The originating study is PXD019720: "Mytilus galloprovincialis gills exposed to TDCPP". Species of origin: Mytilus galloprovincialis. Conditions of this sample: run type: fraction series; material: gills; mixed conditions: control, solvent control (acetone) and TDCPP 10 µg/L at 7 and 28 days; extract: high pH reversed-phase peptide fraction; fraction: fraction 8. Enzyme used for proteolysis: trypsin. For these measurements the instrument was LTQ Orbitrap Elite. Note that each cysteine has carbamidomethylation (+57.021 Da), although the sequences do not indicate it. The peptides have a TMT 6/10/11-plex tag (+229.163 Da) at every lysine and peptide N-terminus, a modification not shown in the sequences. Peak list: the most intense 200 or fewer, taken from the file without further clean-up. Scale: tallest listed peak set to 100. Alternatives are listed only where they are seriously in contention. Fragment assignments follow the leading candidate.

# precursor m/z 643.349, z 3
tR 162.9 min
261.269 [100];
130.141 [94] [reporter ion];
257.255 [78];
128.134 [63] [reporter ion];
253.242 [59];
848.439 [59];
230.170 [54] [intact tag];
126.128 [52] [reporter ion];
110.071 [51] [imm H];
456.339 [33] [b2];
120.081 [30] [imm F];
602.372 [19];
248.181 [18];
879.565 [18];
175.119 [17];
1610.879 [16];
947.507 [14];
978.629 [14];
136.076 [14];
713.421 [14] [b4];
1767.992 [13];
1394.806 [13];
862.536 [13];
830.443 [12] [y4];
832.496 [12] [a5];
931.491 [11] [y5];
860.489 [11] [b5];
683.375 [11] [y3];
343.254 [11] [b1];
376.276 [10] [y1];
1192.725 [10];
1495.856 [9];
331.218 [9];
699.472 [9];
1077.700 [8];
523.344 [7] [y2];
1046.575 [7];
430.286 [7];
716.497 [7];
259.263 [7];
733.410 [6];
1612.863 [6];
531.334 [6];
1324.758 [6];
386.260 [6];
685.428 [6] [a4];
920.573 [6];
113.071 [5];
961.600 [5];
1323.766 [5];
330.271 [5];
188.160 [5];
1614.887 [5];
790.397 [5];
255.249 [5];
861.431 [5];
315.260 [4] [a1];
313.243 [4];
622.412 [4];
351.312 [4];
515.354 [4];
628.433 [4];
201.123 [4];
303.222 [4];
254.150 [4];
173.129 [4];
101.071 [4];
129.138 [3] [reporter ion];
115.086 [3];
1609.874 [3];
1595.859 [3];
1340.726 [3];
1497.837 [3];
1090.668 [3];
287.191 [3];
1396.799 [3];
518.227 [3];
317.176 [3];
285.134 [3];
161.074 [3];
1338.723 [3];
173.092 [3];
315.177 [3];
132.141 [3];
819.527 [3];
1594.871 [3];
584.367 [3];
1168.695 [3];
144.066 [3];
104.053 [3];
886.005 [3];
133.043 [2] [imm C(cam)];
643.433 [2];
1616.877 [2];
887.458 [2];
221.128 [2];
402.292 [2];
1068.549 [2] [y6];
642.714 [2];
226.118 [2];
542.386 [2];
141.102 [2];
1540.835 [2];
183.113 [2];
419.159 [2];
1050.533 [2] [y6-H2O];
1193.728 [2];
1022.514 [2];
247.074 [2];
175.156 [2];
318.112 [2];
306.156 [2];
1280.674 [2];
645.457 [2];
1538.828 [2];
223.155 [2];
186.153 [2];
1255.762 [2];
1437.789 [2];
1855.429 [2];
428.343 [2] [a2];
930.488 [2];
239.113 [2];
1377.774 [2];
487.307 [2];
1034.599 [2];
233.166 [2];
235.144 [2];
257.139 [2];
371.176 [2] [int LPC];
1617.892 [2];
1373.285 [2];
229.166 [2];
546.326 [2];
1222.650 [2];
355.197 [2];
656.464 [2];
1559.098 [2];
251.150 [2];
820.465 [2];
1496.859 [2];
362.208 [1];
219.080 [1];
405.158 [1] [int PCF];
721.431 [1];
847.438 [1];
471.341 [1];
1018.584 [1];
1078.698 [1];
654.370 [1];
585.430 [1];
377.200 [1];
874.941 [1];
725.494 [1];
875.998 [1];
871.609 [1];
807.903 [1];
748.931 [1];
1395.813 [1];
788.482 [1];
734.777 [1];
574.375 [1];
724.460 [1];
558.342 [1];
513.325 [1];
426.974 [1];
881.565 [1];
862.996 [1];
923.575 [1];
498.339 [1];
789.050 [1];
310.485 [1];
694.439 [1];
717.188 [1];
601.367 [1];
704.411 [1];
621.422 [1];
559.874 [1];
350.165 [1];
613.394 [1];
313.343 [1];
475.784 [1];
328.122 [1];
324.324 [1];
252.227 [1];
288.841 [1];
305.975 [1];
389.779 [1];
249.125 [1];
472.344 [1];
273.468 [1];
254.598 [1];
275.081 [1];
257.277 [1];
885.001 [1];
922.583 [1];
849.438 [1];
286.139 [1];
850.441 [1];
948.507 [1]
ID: ILPCFHTFCFK - very strong, 99%
Molecular formula: C86[13C]8H140N18[15N]2O19S2
Share of listed intensity explained: 36%
Backbone bonds with an ion: 9 of 10
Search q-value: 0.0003
Protein match: Tripartite motif-containing protein 2/3 (MGAL_10B088142, A0A8B6EQ81)
Precursor neutral mass: 1927.025 Da